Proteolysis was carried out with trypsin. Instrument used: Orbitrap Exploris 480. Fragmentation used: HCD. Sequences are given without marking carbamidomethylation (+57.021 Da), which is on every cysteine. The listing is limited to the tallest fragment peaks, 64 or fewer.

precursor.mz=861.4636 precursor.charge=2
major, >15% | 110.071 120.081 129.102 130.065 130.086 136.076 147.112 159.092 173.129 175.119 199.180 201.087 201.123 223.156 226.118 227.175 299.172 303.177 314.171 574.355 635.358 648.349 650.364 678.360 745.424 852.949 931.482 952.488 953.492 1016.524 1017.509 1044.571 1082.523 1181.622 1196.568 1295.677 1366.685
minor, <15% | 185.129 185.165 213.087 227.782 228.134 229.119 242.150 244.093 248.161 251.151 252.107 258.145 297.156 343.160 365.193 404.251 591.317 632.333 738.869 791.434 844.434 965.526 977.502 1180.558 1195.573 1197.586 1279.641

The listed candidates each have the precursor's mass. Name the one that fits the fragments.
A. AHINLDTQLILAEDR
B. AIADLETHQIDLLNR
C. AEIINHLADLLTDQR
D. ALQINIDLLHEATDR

Answer C: AEIINHLADLLTDQR. Counting the matched b and y ions gives 1 for A, 2 for B, 15 for C and 2 for D.

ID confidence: 99%
Explained peaks:
m/z 110.071: imm(H)
m/z 175.119: y1
m/z 201.087: b2
m/z 303.177: y2
m/z 314.171: b3
m/z 365.193: internal INH
m/z 591.317: y10²⁺
m/z 632.333: y5
m/z 648.349: y11²⁺
m/z 650.364: a6
m/z 678.360: b6
m/z 745.424: y6
m/z 791.434: b7
m/z 852.949: p-NH3²⁺
m/z 931.482: y8
m/z 977.502: b9
m/z 1044.571: y9
m/z 1181.622: y10
m/z 1295.677: y11